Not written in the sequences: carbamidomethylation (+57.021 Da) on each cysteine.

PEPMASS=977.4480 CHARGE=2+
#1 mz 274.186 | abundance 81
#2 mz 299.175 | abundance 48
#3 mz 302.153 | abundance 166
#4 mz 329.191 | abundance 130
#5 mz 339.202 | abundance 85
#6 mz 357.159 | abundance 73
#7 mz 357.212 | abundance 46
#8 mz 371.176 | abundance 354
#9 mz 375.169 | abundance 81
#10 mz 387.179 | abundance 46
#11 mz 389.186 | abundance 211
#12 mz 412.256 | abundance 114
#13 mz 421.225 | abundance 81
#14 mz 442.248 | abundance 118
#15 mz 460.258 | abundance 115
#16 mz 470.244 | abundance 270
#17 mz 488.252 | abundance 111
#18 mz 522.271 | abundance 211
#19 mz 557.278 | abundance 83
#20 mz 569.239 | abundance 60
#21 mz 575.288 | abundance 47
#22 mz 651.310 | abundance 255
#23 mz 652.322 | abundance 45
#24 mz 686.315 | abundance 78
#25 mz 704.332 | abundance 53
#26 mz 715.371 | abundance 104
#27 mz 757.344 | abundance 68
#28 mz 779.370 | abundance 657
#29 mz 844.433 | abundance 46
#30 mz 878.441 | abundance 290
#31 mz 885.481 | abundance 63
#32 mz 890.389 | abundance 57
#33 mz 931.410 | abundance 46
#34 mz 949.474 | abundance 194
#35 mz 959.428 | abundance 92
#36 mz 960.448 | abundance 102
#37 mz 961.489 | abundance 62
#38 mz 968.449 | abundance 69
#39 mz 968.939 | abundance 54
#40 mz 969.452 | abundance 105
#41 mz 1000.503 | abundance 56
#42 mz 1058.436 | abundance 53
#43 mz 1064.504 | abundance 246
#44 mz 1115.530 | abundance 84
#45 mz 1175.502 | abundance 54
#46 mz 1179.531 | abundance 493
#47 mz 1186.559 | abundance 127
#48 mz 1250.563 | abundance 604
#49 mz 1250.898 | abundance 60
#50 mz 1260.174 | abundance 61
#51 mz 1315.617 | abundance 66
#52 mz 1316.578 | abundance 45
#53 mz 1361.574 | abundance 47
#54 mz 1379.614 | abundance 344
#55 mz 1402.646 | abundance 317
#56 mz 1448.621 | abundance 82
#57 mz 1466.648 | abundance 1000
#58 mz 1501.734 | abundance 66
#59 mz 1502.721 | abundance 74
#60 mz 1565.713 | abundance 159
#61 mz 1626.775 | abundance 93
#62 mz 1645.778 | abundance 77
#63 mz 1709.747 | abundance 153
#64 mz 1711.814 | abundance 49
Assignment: MLGSVSEADDAVQETM(+15.99)VR
Certainty: 99%
Chemical formula: C78H132N22O32S2
Theoretical neutral mass: 1952.8819 Da
Cleavages seen: 15 of 17
Source protein: RNA polymerase sigma-70 factor, ECF subfamily (MXAN_6058, Q1CZI0)
Location: 29-46
Protein's organism: Myxococcus xanthus
Precursor neutral mass: 1952.881 Da
Ions assigned: 274.19 = y(2), 421.23 = y(3), 522.27 = y(4), 651.31 = y(5), 779.37 = y(6), 878.44 = y(7), 949.47 = y(8), 1064.50 = y(9), 1179.53 = y(10), 1250.56 = y(11), 1379.61 = y(12), 1466.65 = y(13), 1565.71 = y(14), 1709.75 = y(16), 302.15 = b(3), 389.19 = b(4), 488.25 = b(5), 575.29 = b(6), 704.33 = b(7), 890.39 = b(9), 1175.50 = b(12), 715.37 = y(6)-CH4SO, 885.48 = y(8)-CH4SO, 1000.50 = y(9)-CH4SO, 1115.53 = y(10)-CH4SO, 1315.62 = y(12)-CH4SO, 1361.57 = y(12)-H2O, 1402.65 = y(13)-CH4SO, 1448.62 = y(13)-H2O, 371.18 = b(4)-H2O, 470.24 = b(5)-H2O, 557.28 = b(6)-H2O, 686.32 = b(7)-H2O, 757.34 = b(8)-H2O, 1058.44 = b(11)-H2O, 460.26 = a(5), 968.45 = precursor-H2O(2+), 968.94 = precursor-NH3(2+), 357.21 = internal-LGSV

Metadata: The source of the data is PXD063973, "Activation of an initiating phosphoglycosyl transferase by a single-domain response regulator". Sample from Myxococcus xanthus DK 1622. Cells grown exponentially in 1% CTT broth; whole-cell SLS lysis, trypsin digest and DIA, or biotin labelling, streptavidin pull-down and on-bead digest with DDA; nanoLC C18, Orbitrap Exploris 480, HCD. Sample conditions: strain: DK1622 background; material: cells. Proteolysis was carried out with trypsin. The mass spectrometer used was Orbitrap Exploris 480, with HCD as the fragmentation method.